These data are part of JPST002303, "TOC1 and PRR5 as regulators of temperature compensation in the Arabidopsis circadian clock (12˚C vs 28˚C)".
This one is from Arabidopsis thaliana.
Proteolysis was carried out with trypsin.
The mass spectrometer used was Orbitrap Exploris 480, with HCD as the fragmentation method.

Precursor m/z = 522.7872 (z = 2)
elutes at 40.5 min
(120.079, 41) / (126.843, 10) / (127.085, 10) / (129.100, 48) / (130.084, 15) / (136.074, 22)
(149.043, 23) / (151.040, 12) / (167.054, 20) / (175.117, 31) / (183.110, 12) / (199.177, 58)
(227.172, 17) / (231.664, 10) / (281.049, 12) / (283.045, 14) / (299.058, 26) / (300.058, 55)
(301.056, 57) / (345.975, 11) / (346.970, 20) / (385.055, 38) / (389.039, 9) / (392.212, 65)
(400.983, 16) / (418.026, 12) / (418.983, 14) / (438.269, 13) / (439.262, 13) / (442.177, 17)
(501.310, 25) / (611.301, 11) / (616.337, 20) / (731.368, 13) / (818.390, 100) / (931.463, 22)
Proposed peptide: LLSDDVINR
How sure: 99%
Modifications: none
Theoretical neutral mass: 1043.5611 Da
Precursor error: -1.2 ppm
Matched intensity: 31%
Bonds covered: 6 of 8
Residues the ladder does not order: V6-N8
Assigned peaks: {"818.390": "y7", "199.177": "a2", "175.117": "y1", "501.310": "y4", "931.463": "y8", "616.337": "y5", "227.172": "b2", "731.368": "y6"}